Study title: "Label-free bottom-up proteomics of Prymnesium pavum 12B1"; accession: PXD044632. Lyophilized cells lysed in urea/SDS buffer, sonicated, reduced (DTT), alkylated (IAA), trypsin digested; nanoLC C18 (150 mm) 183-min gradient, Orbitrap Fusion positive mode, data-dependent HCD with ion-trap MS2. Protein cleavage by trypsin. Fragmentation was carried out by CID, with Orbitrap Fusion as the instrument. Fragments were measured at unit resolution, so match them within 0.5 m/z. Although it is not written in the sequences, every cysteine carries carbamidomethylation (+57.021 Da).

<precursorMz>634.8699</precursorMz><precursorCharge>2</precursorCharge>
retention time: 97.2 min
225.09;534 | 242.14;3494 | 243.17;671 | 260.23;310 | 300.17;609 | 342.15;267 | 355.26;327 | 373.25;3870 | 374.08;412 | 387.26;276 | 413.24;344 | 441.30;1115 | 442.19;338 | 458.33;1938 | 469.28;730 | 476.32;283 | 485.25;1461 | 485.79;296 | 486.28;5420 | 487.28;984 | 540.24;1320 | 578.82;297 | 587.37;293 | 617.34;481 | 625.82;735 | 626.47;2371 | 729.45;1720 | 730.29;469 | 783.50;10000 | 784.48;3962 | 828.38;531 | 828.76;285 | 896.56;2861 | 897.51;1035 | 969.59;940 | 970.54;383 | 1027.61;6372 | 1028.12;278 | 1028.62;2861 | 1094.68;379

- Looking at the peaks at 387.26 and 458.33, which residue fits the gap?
  Subtraction gives 71.07, which matches the residue mass of alanine (A) (71.04).

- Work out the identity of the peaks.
  387.26 = y3, 458.33 = y4, 587.37 = y5, 783.50 = y7, 896.56 = y8, 1027.61 = y9, 242.14 = b2, 373.25 = b3, 486.28 = b4, 1094.68 = b10, 441.30 = y4-17, 225.09 = b2-17, 355.26 = b3-18, 469.28 = b4-17, 625.82 = precursor-18^2, 374.08 = b3 13C, 442.19 = y4-17 13C, 487.28 = b4 13C, 784.48 = y7 13C, 897.51 = y8 13C

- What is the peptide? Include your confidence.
    LQMLPVEAIVR [confident, 99%]

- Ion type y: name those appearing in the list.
  y3, y4, y5, y7, y8 and y9.

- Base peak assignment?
  The peak at m/z 783.50 is assigned to y7, which represents the last 7 residues (PVEAIVR), charge 1+.

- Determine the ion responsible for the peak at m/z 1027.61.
  For m/z 1027.61, the assignment is y9: the last 9 residues (MLPVEAIVR), charge 1+.

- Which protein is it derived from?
  phosphoribosylaminoimidazolesuccinocarboxamide synthase (AB1Y20_008033, A0AB34ITM0), residues 112 to 122.